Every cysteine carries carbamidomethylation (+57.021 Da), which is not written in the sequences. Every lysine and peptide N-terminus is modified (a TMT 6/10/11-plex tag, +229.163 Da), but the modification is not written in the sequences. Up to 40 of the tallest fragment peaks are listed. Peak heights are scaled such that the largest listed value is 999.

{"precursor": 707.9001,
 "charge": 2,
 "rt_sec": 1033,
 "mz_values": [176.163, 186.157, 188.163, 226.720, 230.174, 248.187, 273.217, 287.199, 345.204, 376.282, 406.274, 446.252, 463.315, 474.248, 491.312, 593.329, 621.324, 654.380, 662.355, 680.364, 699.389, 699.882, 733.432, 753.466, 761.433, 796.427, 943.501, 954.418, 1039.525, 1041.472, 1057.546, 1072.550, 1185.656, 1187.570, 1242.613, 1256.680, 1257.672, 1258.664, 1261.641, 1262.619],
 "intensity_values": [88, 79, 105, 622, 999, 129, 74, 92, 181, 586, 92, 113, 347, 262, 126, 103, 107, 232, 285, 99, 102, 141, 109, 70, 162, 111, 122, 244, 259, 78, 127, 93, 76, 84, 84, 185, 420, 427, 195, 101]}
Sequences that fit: {"GFNNVYDK": "99%"}
Modifications: only the fixed ones | Molecular formula: C59[13C]8H101N13[15N]2O18 | Monoisotopic mass: 1413.7658 Da | Precursor error: +14.0 ppm | Matched intensity: 40% | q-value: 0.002 | Precursor neutral mass: 1413.786 Da | Order taken from the database: F2-N4
Fragment annotation:
230.17  whole tag
376.28  y1
662.36  b4
1039.53  b7
654.38  y3
761.43  b5
699.88  precursor-NH3^2 isotope
491.31  y2
733.43  a5
699.39  precursor-NH3^2
406.27  a2
287.20  b1
Probable co-eluting peptide: DEFSMDSK, 2+, precursor 708.87. Ions: y2 463.32, b2 474.25, b3 621.32, y5 796.43, y6 943.50, b6 954.42, b7 1041.47, y7 1072.55

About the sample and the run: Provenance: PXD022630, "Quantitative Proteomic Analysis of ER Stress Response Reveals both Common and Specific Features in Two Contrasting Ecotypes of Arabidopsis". Species of origin: Arabidopsis thaliana. Sample details: material: whole seedlings. The peptides result from digestion with trypsin. Acquisition: HCD on Q Exactive.